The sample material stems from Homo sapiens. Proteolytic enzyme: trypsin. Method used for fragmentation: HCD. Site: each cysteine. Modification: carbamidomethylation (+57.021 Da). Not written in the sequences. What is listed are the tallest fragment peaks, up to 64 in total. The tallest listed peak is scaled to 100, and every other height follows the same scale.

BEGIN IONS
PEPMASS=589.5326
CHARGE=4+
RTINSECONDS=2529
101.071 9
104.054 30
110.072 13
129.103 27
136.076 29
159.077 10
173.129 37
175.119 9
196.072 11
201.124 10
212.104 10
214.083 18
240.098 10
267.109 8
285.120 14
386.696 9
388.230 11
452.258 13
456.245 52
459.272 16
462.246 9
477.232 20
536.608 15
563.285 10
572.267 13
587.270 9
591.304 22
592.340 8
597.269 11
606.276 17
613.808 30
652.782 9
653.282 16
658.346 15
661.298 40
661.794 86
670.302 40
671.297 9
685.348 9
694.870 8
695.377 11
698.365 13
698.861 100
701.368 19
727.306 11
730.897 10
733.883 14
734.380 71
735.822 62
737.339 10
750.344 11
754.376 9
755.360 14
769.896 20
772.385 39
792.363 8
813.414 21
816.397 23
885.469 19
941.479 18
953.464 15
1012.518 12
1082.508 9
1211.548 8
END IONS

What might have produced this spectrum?
- SLKEAENLMQEEHDNQANVR, 0.99

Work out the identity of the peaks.
Q immonium 101.071 | M immonium 104.054 | H immonium 110.072 | a2 173.129 | y1 175.119 | b2 201.124 | int. EH 267.109 | b7 2+ 386.696 | y3 388.230 | y4 459.272 | y8 2+ 477.232 | y10-H2O 2+ 597.269 | y10 2+ 606.276 | b6 658.346 | y11-H2O 2+ 661.298 | y11-NH3 2+ 661.794 | y11 2+ 670.302 | y6 701.368 | y12-NH3 2+ 727.306 | y12 2+ 735.822 | b7-H2O 754.376 | b7-NH3 755.360 | b7 772.385 | y13 2+ 792.363 | y7 816.397 | b8 885.469 | y8 953.464 | y9 1082.508 | y10 1211.548

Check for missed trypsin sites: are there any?
1 missed, following K3.